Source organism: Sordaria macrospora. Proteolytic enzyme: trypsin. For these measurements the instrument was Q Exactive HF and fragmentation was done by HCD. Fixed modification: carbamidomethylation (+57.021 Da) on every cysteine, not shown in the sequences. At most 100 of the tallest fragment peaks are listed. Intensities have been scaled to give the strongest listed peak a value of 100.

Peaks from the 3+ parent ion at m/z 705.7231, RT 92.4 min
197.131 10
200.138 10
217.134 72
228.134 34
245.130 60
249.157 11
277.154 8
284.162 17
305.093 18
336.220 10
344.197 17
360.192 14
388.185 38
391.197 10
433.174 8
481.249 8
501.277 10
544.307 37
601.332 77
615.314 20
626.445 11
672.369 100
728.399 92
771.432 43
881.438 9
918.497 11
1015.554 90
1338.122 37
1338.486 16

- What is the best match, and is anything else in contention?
  (-17.03)-QLYLNLSTLAPFVAGPNSVK [0.99]

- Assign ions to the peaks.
  m/z 544.307: y5
m/z 601.332: y6 +G
m/z 672.369: y7 +A
m/z 771.432: y8 +V
m/z 918.497: y9 +F
m/z 1015.554: y10 +P
m/z 388.185: b3 +(-17.03)-QLY
m/z 501.277: b4 +L
m/z 615.314: b5 +N
m/z 728.399: b6 +L
m/z 197.131: a2
m/z 360.192: a3
m/z 200.138: int(LN-CO)
m/z 217.134: int(PF-CO)
m/z 228.134: int(LN)
m/z 245.130: int(PF)
m/z 249.157: int(LY-CO)
m/z 277.154: int(LY)
m/z 344.197: int(PFV)
m/z 391.197: int(YLN)